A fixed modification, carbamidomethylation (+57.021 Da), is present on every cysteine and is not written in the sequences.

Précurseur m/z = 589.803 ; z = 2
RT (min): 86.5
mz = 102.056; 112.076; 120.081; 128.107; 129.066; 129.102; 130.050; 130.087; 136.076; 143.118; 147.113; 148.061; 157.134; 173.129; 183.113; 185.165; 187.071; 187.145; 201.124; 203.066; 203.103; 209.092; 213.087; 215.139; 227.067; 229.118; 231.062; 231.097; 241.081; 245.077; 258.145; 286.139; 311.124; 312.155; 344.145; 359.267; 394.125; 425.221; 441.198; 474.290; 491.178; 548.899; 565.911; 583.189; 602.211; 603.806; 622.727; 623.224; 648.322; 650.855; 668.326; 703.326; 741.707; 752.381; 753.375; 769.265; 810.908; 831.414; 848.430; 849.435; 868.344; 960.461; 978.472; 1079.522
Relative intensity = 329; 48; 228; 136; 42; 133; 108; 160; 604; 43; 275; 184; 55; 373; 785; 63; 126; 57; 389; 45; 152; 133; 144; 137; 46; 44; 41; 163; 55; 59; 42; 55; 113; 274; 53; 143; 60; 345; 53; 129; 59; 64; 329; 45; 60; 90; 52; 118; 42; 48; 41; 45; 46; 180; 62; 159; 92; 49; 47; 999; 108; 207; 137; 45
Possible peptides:
#1 VTEPYN[+0.9840]DLVK | firm, 99%
Modified residues: deamidation on N6
Molecular formula: C53H83N11O19
Cleavages seen: 7 of 9
Protein: Metal transporter CNNM4 (CNNM4, Q6P4Q7)
Protein positions: 347-356
Neutral mass: 1177.591 Da
Labelled peaks: 849.435 (y7+); 183.113 (b2-H2O+); 136.076 (imm Y); 201.124 (b2+); 173.129 (a2+); 425.221 (y7++); 102.056 (imm E); 147.113 (y1+); 312.155 (b3-H2O+); 960.461 (y8-H2O+); 752.381 (y6+); 231.097 (int TE); 130.087 (y1-NH3+); 203.103 (int TE-CO); 213.087 (int TE-H2O); 359.267 (y3+); 978.472 (y8+); 129.102 (y1-H2O+); 474.290 (y4+); 394.125 (int YN[+0.9840]D); 491.178 (int PYN[+0.9840]D); 344.145 (int N[+0.9840]DL); 831.414 (y7-H2O+); 203.066 (int N[+0.9840]D-CO); 703.326 (int PYN[+0.9840]DLV); 1079.522 (y9+); 229.118 (int DL); 231.062 (int N[+0.9840]D)

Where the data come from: Sample origin: Homo sapiens. Conditions of this sample: material: colorectal tissue, microdissected cells (FFPE); clinical group: adenoma. Enzyme used for proteolysis: trypsin. Ion dissociation was performed by HCD.